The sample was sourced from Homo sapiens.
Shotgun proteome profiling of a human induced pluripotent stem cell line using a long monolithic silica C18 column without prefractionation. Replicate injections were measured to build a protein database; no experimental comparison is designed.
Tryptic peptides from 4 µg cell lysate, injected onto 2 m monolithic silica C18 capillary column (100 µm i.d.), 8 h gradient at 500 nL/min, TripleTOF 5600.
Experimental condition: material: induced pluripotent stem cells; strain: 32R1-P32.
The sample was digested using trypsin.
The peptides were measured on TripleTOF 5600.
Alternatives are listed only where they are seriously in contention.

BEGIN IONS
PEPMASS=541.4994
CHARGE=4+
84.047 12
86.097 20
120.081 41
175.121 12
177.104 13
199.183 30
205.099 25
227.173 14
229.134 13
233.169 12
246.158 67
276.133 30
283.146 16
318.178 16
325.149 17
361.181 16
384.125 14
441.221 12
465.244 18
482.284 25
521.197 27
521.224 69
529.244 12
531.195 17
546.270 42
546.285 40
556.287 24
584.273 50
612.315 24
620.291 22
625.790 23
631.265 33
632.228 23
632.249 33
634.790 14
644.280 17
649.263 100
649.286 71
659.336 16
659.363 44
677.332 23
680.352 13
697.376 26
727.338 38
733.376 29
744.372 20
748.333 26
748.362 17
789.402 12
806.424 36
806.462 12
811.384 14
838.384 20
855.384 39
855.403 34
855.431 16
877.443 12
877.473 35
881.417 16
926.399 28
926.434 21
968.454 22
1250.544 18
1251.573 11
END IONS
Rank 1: GPQLFHMDPSGTFVQC(cam)DAR
Estimated confidence: high, 99%
Modifications: carbamidomethylation on C16; Calculated mass: 2161.9673 Da; Mass error: +0.5 ppm; Intensity explained: 31%; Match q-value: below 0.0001; From protein: Proteasome subunit alpha type-5 (PSMA5, P28066); Precursor neutral mass: 2161.968 Da; Residues whose order the peaks leave open: G1-H6, P9-G11, Q15-C16
Ion assignments: 649.263 (y5), 246.158 (y2), 584.273 (b11^2), 120.081 (F immonium), 632.249 (y5-NH3), 631.265 (y5-H2O), 748.333 (y6), 625.790 (b12-H2O^2), 926.434 (b8), 86.097 (L/I immonium), 1250.544 (b12-H2O), 361.181 (y3), 811.384 (b7), 634.790 (b12^2), 680.352 (b6), 229.134 (y2-NH3), 175.121 (y1)